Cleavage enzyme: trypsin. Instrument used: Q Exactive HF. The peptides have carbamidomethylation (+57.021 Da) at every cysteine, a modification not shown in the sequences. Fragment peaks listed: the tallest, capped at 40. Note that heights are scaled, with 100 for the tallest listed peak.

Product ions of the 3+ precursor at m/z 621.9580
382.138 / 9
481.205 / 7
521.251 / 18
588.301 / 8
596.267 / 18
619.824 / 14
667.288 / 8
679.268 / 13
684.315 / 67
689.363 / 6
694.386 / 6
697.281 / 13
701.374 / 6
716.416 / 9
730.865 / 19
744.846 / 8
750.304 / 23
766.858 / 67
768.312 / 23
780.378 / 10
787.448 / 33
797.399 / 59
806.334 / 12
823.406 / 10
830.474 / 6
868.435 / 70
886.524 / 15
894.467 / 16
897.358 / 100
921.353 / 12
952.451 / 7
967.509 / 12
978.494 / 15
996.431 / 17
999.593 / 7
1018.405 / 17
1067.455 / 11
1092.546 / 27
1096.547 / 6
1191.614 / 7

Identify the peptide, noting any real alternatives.
DHEVDTAEVALYNTMR - 0.99

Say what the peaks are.
382.138 b3
481.205 b4
521.251 y4
667.288 y5-NH3
679.268 b6-H2O
684.315 y5
697.281 b6
750.304 b7-H2O
768.312 b7
780.378 y6-NH3
797.399 y6
868.435 y7
897.358 b8
967.509 y8
996.431 b9
1067.455 b10
1096.547 y9